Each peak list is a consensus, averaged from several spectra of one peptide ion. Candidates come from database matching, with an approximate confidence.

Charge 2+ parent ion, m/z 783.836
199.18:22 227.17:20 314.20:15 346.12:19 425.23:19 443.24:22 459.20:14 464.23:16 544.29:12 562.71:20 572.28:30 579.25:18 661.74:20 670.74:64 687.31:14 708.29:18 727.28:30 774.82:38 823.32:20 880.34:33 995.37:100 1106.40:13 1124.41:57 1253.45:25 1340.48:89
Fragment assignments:
| m/z | ion |
|---|---|
| 464.23 | y4 |
| 579.25 | y5 |
| 708.29 | y6 |
| 823.32 | y7 |
| 880.34 | y8 |
| 995.37 | y9 |
| 1124.41 | y10 |
| 562.71 | y10++ |
| 1253.45 | y11 |
| 1340.48 | y12 |
| 670.74 | y12++ |
| 727.28 | y13++ |
| 227.17 | b2 |
| 314.20 | b3 |
| 443.24 | b4 |
| 572.28 | b5 |
| 687.31 | b6 |
| 1106.40 | y10-H2O |
| 661.74 | y12-H2O++ |
| 425.23 | b4-H2O |
| 199.18 | a2 |
| 544.29 | a5 |
| 774.82 | p-H2O++ |
| 346.12 | internal SEE |
| 459.20 | internal ISEE |
Plausible peptides: {"LISEEN(deam)GDEDESTK": 0.99}
Elemental formula: C62H99N15O32; Theoretical neutral mass: 1565.6581 Da; Intensity explained: 100%; Bonds covered: 10 of 13

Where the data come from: The biological material was derived from Zea mays. Which fragmentation method? CID.